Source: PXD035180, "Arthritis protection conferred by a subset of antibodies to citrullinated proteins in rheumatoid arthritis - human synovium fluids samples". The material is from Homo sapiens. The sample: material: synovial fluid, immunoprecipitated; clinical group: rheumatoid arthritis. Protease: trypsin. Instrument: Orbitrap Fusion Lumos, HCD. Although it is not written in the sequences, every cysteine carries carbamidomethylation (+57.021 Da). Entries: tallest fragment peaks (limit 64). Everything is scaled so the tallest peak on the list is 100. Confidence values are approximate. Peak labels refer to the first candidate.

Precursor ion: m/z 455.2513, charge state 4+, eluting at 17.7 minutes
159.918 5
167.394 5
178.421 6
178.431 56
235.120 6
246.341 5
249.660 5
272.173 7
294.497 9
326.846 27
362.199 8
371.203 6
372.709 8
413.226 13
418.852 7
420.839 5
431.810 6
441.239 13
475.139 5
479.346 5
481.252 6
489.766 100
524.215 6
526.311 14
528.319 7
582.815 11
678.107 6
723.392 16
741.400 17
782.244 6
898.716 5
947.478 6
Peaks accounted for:
internal PH 235.120
y2 272.173
y8^3+ 294.497
y9^3+ 326.846
b7-H2O^2+ 362.199
b7^2+ 371.203
y7^2+ 372.709
b4 413.226
y8^2+ 441.239
y9-NH3^2+ 481.252
y9^2+ 489.766
b5 526.311
y11^2+ 582.815
b7-H2O 723.392
b7 741.400
Candidate: ARANLQSVPHASASRPR
Confidence in the match: 99%
Other contenders: none found
Modified residues: none
Formula: C75H128N30O23
Theoretical neutral mass: 1816.9769 Da
Mass error: -0.4 ppm
Intensity explained: 64%
Backbone bonds with an ion: 8 of 16
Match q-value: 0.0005
Protein: Apolipoprotein L1 (APOL1, O14791)
Position in protein: 289-305
Taxon: Homo sapiens
Residues whose order the peaks leave open: A1-N4, A11-R15, P16-R17